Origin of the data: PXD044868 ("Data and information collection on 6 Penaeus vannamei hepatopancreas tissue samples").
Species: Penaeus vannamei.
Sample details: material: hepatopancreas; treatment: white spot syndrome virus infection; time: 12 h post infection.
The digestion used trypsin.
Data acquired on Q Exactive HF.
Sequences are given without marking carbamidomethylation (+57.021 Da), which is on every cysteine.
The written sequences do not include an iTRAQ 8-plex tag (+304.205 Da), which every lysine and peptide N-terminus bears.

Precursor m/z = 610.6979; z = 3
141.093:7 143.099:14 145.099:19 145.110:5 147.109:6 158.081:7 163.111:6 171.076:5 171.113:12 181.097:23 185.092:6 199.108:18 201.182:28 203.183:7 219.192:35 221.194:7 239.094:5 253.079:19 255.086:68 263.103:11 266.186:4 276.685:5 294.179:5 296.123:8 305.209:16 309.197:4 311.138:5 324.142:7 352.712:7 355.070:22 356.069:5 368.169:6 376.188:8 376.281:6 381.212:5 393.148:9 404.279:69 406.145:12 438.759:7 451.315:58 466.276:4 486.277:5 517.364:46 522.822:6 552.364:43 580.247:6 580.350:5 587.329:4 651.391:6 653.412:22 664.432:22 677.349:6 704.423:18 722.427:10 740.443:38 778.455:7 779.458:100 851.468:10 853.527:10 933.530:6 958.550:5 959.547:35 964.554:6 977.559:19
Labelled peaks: 451.315 = y1 | 552.364 = y2 | 276.685 = y2^2+ | 653.412 = y3 | 740.443 = y4 | 853.527 = y5 | 404.279 = b1 | 517.364 = b2 | 664.432 = b3 | 779.458 = b4 | 977.559 = b6 | 722.427 = y4-H2O | 959.547 = b6-H2O | 376.281 = a1 | 171.113 = int PT-CO | 181.097 = int PT-H2O | 199.108 = int PT | 263.103 = int FD | 376.188 = int IFD | 305.209 = intact tag
Potential peptides:
- VIFDPTLSTTK (confident, 99%)
PTMs: only the fixed ones
Formula: C70[13C]14H140N18[15N]2O24
Matched intensity: 56%
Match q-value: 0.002
From protein: Hemolymph clottable protein (C7M84_016267, A0A423SNP0)
Position in protein: 1128-1138
Precursor neutral mass: 1829.072 Da
Stretches of unproven order: P5-T6